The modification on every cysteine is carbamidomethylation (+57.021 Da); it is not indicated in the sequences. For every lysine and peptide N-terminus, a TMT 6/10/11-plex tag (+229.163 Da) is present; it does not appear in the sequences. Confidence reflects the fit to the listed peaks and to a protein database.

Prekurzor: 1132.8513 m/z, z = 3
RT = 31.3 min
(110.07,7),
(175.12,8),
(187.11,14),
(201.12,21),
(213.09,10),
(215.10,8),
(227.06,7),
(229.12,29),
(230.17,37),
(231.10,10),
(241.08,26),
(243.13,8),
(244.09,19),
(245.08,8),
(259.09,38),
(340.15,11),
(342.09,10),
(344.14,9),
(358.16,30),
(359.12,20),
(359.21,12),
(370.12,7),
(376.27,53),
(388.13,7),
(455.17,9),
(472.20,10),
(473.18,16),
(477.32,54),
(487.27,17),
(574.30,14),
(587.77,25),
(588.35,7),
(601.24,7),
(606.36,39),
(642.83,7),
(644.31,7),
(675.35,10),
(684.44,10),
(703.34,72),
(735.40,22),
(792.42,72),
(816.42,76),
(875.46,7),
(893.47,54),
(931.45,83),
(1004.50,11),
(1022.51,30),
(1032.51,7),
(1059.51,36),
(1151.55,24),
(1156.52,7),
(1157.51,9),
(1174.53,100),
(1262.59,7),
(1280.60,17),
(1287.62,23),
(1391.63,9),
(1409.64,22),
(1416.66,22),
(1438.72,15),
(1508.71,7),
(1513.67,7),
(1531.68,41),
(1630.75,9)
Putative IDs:
1) EQSELDQDLEDVEEVEEEETGEETK (confidence 99%)
PTMs: only the fixed ones
Formula: C134[13C]8H224N30[15N]2O63
Mass error: -5.8 ppm
Explained intensity: 92%
Backbone bonds with an ion: 23 of 24
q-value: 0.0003
Observed mass: 3395.532 Da
Residues the ladder does not order: none
Fragment ions: internal DV-28 = 187.11; internal LD-28 = 201.12; internal ET-18 = 213.09; internal DV = 215.10; internal ED-18 = 227.06; internal LD = 229.12; intact tag = 230.17; internal ET = 231.10; internal EE-18 = 241.08; internal EL = 243.13; internal DQ = 244.09; internal ED = 245.08; internal EE = 259.09; internal ELD-18 = 340.15; internal EDV = 344.14; internal ELD = 358.16; internal DQD = 359.12; b1 = 359.21; internal EEE-18 = 370.12; y1 = 376.27; internal EEE = 388.13; internal LDQD = 472.20; internal DLED = 473.18; y2 = 477.32; b2 = 487.27; b3 = 574.30; y3-18 = 588.35; y3 = 606.36; a4 = 675.35; b4 = 703.34; y4 = 735.40; y5 = 792.42; b5 = 816.42; y6-18 = 875.46; y6 = 893.47; b6 = 931.45; y7-18 = 1004.50; y7 = 1022.51; b7 = 1059.51; y8 = 1151.55; b8-18 = 1156.52; b8-17 = 1157.51; b8 = 1174.53; y9-18 = 1262.59; y9 = 1280.60; b9 = 1287.62; y10-18 = 1391.63; y10 = 1409.64; b10 = 1416.66; y11 = 1508.71; b11-18 = 1513.67; b11 = 1531.68; b12 = 1630.75

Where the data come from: The protease used was trypsin. Fragmentation by HCD.